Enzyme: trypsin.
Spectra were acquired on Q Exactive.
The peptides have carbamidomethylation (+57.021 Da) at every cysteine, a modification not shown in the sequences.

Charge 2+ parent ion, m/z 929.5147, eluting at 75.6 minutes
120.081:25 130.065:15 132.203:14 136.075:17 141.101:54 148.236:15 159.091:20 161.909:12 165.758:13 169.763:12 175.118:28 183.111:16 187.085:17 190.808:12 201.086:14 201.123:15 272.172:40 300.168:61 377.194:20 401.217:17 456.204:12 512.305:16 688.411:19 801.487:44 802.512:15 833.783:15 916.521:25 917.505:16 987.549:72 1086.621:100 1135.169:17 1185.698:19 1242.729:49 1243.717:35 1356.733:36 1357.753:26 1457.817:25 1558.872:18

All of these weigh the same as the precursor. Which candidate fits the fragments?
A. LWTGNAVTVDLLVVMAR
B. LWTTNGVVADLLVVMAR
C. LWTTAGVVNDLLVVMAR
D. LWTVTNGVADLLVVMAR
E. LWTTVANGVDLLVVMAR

The answer is B.

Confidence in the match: high
Peak annotations:
imm(W) 159.09
y1+ 175.12
a2+ 272.17
b2+ 300.17
y3+ 377.19
b3+ 401.22
y6+ 688.41
y7+ 801.49
y8+ 916.52
y9+ 987.55
y10+ 1086.62
y11+ 1185.70
y12+ 1242.73
y13+ 1356.73
y14+ 1457.82
y15+ 1558.87